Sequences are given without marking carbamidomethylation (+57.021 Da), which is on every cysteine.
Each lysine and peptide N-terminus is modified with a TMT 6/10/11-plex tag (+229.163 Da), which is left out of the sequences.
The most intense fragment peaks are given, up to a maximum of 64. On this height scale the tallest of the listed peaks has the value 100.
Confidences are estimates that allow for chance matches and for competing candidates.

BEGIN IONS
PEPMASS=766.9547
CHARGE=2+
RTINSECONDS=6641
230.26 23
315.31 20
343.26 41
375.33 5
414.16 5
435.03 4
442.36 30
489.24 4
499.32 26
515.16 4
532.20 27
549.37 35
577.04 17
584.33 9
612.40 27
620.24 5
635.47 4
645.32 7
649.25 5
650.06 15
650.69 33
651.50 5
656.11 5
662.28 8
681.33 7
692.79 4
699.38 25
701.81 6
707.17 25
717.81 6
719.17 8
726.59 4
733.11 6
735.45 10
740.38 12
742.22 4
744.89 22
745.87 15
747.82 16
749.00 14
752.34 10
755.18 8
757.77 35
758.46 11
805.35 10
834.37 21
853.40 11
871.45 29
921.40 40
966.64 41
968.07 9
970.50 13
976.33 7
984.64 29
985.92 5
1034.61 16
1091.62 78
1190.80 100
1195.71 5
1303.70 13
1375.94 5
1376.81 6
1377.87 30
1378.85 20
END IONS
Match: IVGLSATLPNYR (very high)
Formula: C67[13C]4H118N17[15N]O19; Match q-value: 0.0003; Neutral mass: 1531.895 Da; Residues the ladder does not order: A6-T7, P9-N10, Y11-R12
Explained peaks: a(1) = 315.31 | b(1) = 343.26 | b(2) = 442.36 | b(3) = 499.32 | y(4)-NH3 = 532.20 | y(4) = 549.37 | b(4) = 612.40 | y(5)-NH3 = 645.32 | y(5) = 662.28 | b(5)-H2O = 681.33 | b(5) = 699.38 | p-H2O(2+) = 757.77 | y(7) = 834.37 | b(7) = 871.45 | y(8) = 921.40 | b(8)-H2O = 966.64 | b(8) = 984.64 | y(9) = 1034.61 | y(10) = 1091.62 | y(11) = 1190.80 | b(10) = 1195.71

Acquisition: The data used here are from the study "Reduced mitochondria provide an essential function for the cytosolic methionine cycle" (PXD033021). The sample was prepared from Paratrimastix pyriformis. Recorded for this sample: material: cells; tmt channels: differential centrifugation subcellular fractions (LOPIT). The digest was prepared with trypsin. The instrument in this experiment was Orbitrap Fusion; ions were fragmented by CID. Fragments were measured at unit resolution, so match them within 0.5 m/z.